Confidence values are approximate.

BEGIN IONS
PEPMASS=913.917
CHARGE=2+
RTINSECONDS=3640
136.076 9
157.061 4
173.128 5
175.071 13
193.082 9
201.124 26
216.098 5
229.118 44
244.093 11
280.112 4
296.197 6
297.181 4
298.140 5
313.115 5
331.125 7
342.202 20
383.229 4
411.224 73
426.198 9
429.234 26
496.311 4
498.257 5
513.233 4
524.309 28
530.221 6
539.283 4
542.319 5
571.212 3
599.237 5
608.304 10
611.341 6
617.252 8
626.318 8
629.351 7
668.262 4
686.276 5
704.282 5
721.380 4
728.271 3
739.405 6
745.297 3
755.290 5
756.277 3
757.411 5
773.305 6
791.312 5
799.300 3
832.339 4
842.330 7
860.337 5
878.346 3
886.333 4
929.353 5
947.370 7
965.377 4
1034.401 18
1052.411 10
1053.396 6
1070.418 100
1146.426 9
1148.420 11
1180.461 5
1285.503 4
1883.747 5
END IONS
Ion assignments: 193.08 (y2 +SS); 280.11 (y3 +S); 799.30 (y9); 886.33 (y10 +S); 1070.42 (y12 +PS); 1285.50 (y14 +SQ); 229.12 (b2 +DL); 342.20 (b3 +L); 429.23 (b4 +S); 542.32 (b5 +I); 629.35 (b6 +S); 757.41 (b7 +Q); 175.07 (y2-H2O); 1052.41 (y12-H2O); 1053.40 (y12-NH3); 1180.46 (y13-H2O); 411.22 (b4-H2O); 524.31 (b5-H2O); 611.34 (b6-H2O); 739.41 (b7-H2O); 201.12 (a2); 216.10 (internal SQ); 530.22 (internal PSSGSN)
Putative IDs:
* DLLSISQPSSGSNSSSSSS, probability 0.99
PTMs: none | Elemental formula: C71H119N21O35 | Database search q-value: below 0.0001 | Protein: N-acetyltransferase domain-containing protein (SMACR_01004, A0A8S8ZUY0) | Organism: Sordaria macrospora | Neutral mass: 1825.819 Da | Order not fixed by the main ion series: D1-L2, P8-S9, G11-S16

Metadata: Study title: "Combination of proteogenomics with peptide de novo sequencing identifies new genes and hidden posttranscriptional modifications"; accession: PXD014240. Species of origin: Sordaria macrospora. Sample details: strain: R19027 (wild type); genotype: wild type; genome: PRJNA391581; material: mycelium; time: 7 days; medium: BMM liquid medium; method: trypsin digestion, pH 8. Protease used: trypsin.